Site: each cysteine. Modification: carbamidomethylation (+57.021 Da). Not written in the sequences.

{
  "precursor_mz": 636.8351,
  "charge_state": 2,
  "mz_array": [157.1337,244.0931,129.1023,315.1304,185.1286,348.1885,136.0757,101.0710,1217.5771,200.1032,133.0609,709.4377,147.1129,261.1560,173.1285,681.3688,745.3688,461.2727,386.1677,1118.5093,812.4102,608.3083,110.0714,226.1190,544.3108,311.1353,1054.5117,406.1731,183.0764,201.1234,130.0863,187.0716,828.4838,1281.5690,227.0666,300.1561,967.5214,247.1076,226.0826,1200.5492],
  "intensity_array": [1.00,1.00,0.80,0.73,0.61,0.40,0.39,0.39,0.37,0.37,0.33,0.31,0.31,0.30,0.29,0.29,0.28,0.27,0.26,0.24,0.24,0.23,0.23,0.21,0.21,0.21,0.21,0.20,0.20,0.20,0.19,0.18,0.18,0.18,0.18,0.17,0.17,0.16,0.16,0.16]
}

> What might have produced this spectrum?
SIFLT(ph)KNNKK - 99%

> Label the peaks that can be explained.
147.1129: y1
812.4102: y6
201.1234: b2
348.1885: b3
461.2727: b4
129.1023: y1-H2O
130.0863: y1-NH3
1054.5117: y8-H2O
544.3108: b5-H3PO4
173.1285: a2

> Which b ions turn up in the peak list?
b2, b3 and b4.

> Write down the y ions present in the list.
y1 and y6.

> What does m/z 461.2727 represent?
The peak at m/z 461.2727 is assigned to b4, which represents the first 4 residues (SIFL), charge 1+.

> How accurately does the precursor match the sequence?
The theoretical value, m/z 636.8392, yields a relative error of -6.5 ppm.